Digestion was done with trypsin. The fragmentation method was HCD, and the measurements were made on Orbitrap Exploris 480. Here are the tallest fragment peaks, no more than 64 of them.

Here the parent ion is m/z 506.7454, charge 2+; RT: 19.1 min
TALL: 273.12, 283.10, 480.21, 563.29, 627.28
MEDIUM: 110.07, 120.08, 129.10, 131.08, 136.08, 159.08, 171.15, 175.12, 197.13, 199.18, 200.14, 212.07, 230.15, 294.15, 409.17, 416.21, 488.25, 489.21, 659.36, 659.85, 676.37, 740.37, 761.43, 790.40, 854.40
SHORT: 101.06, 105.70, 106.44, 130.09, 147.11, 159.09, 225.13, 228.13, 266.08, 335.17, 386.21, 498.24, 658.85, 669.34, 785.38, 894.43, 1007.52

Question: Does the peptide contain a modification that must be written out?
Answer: Yes, it carries oxidation on M8.

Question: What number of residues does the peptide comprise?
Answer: A total of 9 residues.

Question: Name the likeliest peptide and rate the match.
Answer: TGNLFADM[+15.9949]K (0.99)

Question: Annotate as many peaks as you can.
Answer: y1+ at 147.11, y2+ at 294.15, y3+ at 409.17, y4+ at 480.21, y5+ at 627.28, y6+ at 740.37, y7+ at 854.40, b2+ at 159.08, b3+ at 273.12, b4+ at 386.21, y1-H2O+ at 129.10, y1-NH3+ at 130.09, y2-CH4SO+ at 230.15, y4-CH4SO+ at 416.21, y5-CH4SO+ at 563.29, a2+ at 131.08, parent-NH3++ at 498.24, internal NL-CO at 200.14, internal NL at 228.13, imm. F at 120.08

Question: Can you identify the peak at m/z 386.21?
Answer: For m/z 386.21, the assignment is b4+: the first 4 residues (TGNL), charge 1+.

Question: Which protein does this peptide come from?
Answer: Heterodisulfide reductase subunit C (SAMN02745219_00998, A0A1M6DTW5, Desulfofundulus thermosubterraneus), residues 147 to 155.